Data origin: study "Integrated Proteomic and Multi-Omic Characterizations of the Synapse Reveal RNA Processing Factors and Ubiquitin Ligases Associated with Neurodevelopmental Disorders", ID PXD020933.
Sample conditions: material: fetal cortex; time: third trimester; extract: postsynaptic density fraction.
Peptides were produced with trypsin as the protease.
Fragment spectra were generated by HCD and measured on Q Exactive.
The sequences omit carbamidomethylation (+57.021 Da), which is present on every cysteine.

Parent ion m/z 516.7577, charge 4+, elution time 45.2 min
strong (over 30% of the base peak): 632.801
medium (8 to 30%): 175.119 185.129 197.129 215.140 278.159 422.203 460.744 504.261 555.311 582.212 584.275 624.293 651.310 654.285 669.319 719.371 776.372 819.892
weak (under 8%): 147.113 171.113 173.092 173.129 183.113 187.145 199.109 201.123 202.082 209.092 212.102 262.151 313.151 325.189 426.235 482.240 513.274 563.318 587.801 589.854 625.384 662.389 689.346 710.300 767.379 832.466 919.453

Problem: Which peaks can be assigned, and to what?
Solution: 632.801 = y10^2, 422.203 = y10^3, 584.275 = y9^2, 175.119 = y1, 504.261 = y8^2, 278.159 = y4^2, 669.319 = b7-18, 555.311 = y4, 624.293 = y10-17^2, 460.744 = y7^2, 819.892 = y14^2, 776.372 = y13^2, 212.102 = int PN, 313.151 = b3, 171.113 = a2, 689.346 = y11^2, 173.129 = int LS-28, 426.235 = b4, 201.123 = int LS, 199.109 = b2, 325.189 = int PNL, 183.113 = int LS-18

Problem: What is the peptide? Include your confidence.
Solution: TPNLSSSLPCSHLDSHRR (0.99)